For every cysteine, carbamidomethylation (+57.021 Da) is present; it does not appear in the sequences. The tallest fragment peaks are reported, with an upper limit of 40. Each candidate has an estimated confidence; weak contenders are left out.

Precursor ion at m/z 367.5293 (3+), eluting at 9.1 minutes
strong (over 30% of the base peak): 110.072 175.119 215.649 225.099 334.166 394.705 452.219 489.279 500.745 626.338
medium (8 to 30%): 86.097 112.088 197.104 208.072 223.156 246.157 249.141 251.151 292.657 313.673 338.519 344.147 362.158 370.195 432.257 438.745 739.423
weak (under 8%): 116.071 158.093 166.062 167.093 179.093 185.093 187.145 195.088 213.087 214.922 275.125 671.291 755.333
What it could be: {"SHHLHGGSIR": "near certain"}
Theoretical neutral mass: 1099.5635 Da | Mass error: +2.3 ppm | Matched intensity: 61% | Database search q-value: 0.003 | Order not shown by the fragments: G7-I9
What each peak is: imm L/I 86.097 | imm H 110.072 | imm R-NH3 112.088 | y1-NH3+ 158.093 | int HG-CO 167.093 | y1+ 175.119 | int HG 195.088 | a2+ 197.104 | int HL-CO 223.156 | b2+ 225.099 | int HL 251.151 | int HH 275.125 | y6++ 313.673 | a3+ 334.166 | y9+++ 338.519 | b3-H2O+ 344.147 | b3+ 362.158 | y4+ 432.257 | y8++ 438.745 | y5+ 489.279 | y6+ 626.338 | y7+ 739.423

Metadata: Species: Candidatus Nitrospira inopinata. Cleaved with trypsin. Acquisition details: instrument Q Exactive HF, fragmentation HCD.